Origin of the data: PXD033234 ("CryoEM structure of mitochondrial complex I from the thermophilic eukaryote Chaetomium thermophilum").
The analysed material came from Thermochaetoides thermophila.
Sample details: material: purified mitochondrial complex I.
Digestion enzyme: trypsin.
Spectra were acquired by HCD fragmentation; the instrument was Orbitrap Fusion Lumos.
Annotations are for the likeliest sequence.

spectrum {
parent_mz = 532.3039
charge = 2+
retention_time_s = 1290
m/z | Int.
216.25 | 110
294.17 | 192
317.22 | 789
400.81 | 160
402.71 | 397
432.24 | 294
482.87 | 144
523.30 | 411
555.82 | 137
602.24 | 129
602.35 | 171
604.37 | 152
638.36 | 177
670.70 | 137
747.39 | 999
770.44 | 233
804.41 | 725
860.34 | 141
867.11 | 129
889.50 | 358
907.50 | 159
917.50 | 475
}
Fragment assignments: y3 (317.22), y4 (432.24), y6 (602.35), y8 (770.44), y9 (907.50), b2 (294.17), b7 (747.39), b8 (804.41), b8(2+) (402.71), b9 (917.50), y9-H2O (889.50), precursor-H2O(2+) (523.30)
Interpretation: RHPAAVDGLK (0.99)
PTMs: none
Molecular formula: C46H78N16O13
Monoisotopic mass: 1062.5934 Da
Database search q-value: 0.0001
Species: Chaetomium thermophilum
Residues whose order the peaks leave open: P3-A4, A5-V6